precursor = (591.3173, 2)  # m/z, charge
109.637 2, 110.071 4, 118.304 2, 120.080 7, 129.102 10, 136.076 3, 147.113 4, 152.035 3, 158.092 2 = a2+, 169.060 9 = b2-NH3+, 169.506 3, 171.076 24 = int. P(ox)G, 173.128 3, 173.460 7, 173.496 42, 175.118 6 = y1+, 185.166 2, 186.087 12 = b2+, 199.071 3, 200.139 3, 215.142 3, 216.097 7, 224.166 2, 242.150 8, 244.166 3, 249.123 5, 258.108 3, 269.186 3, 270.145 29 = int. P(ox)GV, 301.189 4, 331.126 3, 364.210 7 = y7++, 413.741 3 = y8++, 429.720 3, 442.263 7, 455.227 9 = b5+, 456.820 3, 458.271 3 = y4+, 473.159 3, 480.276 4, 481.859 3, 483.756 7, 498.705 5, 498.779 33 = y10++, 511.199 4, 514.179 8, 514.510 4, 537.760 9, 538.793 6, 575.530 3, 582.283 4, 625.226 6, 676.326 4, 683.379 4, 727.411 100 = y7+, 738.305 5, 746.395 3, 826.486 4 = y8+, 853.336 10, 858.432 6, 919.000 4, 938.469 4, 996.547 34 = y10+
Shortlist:
- GQP(ox)GVP(ox)GVP(ox)GLR | 0.40

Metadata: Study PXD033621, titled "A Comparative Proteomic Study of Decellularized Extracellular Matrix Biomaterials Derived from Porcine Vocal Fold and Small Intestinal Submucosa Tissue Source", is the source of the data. The sample was prepared from Sus scrofa. Sample conditions: material: vocal fold; treatment: decellularized. The digesting enzyme was trypsin. Tandem mass spectra were obtained on Orbitrap Fusion.